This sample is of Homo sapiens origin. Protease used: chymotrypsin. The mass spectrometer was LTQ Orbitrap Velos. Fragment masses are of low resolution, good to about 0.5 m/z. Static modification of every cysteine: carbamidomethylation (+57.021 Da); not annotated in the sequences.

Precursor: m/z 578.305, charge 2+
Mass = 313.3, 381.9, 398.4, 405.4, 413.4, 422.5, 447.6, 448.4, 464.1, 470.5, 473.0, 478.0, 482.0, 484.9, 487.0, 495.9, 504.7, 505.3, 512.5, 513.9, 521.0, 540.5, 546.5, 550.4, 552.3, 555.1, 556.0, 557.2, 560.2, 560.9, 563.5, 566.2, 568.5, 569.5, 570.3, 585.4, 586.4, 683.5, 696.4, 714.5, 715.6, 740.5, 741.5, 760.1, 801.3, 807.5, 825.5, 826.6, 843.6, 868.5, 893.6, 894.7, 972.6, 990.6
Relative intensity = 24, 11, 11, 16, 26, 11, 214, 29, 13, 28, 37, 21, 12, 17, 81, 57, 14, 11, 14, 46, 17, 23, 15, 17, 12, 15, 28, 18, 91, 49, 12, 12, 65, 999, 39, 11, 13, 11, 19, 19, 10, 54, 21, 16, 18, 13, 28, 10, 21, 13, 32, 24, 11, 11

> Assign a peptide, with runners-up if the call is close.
{"ESAKGLKEFF": 0.99}

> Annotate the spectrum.
313.3: y2
570.3: y4
740.5: y6
470.5: y8^2
513.9: y9^2
843.6: b8
568.5: b6-18
825.5: b8-18
487.0: b9-18^2
569.5: parent-18^2
741.5: y6 iso1

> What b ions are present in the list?
b8.

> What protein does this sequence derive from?
Netrin-G2 (NTNG2, Q96CW9), residues 238 to 247.

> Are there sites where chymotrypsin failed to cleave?
2 in total, after L6 and F9.

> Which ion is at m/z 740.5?
Identity of m/z 740.5: y6 - the last 6 residues (GLKEFF), charge 1+.